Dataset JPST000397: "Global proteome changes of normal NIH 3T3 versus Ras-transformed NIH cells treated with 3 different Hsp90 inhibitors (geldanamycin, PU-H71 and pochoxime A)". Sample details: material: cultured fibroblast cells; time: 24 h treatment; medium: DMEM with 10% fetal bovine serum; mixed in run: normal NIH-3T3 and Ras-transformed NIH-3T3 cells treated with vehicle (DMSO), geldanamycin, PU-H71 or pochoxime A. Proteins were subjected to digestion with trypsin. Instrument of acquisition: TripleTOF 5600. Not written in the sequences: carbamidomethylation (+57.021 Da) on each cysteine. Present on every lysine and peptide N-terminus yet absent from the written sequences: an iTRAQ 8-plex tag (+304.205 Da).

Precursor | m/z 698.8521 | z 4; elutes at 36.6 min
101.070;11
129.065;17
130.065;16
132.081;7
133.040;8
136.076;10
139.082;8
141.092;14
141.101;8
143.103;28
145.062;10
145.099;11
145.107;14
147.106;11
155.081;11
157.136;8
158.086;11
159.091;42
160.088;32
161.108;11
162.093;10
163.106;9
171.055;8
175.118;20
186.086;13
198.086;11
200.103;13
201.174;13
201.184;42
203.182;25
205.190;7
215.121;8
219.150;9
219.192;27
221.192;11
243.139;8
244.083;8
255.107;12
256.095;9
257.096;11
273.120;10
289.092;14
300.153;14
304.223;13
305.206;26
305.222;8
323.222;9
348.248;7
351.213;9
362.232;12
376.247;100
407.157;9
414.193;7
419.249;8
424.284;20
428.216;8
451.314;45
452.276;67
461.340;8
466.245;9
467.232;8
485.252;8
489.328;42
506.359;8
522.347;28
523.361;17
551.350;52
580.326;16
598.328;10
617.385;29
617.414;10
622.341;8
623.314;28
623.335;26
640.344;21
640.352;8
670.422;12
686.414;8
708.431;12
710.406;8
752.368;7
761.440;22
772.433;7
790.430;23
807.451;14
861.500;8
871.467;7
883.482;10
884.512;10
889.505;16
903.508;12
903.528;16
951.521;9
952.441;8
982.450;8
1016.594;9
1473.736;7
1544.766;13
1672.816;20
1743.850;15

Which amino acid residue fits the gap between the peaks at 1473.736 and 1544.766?
A gap of 71.030 fits alanine (A), residue mass 71.037.

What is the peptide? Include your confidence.
ALQSGQCAGAALDVFTEEPPRDR
Estimated confidence: 0.99

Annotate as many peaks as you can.
  101.070 Imm-Q
  175.118 y1
  200.103 internal AGA
  273.120 y2-NH3
  289.092 internal CAG
  300.153 y7+++
  348.248 a1
  351.213 internal PPR
  376.247 b1
  461.340 a2
  489.328 b2
  617.385 b3
  622.341 y5-H2O
  623.314 y10++
  623.335 y5-NH3
  640.352 y5
  686.414 b4-H2O
  752.368 y6-NH3
  761.440 b5
  861.500 a6
  889.505 b6
  952.441 y17++
  982.450 y8-NH3
  1473.736 y12
  1544.766 y13
  1672.816 y15
  1743.850 y16

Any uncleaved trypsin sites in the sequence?
n = 1; after R21.

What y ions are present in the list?
y1, y5, y7, y10, y12, y13, y15, y16 and y17.

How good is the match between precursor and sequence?
Computed m/z 698.8539, giving -2.6 ppm error.